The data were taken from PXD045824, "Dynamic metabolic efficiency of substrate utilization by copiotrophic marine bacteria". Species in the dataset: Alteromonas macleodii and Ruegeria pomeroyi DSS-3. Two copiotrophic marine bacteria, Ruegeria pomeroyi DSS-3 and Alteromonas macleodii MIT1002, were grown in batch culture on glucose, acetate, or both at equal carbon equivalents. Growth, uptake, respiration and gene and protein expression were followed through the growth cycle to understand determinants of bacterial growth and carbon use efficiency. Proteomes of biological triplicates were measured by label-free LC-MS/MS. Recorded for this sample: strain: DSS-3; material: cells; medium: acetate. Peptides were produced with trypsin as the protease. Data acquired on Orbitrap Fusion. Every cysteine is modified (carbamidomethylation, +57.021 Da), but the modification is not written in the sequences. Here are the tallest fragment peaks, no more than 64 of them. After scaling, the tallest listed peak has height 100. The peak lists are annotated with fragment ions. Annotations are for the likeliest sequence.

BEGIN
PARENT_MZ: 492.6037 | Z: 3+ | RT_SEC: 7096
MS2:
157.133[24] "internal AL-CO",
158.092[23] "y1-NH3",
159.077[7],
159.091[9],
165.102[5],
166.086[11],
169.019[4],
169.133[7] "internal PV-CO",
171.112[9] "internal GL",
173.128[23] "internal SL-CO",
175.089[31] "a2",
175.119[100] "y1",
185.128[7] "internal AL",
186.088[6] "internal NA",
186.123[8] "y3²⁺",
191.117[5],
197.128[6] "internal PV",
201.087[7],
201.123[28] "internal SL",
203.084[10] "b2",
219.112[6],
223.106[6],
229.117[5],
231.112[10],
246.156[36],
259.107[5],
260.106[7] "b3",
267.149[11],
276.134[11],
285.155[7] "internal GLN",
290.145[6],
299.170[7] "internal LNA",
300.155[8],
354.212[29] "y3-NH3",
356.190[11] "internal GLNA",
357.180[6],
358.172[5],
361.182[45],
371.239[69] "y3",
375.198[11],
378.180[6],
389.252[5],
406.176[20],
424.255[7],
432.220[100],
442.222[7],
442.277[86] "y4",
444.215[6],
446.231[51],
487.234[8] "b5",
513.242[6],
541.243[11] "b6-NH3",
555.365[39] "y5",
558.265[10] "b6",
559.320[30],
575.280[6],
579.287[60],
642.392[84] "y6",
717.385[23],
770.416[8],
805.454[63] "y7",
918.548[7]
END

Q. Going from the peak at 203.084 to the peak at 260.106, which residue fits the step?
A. That is a gap of 57.022, so it matches glycine (G) (residue mass 57.021).

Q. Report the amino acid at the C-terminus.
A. R = arginine.

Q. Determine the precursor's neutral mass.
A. Computed: 1474.789 Da. Method: (m/z − 1.00728) × 3.

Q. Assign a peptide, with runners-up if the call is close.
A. AMGLNALYSLAPVR, probability 0.99

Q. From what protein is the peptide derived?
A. 2-octaprenyl-6-methoxyphenol hydroxylase, putative (SPO1371, Q5LTP2, Ruegeria pomeroyi), residues 374 to 387.

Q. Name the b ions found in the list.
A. b2, b3, b5 and b6.

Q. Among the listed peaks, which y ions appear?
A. y1, y3, y4, y5, y6 and y7.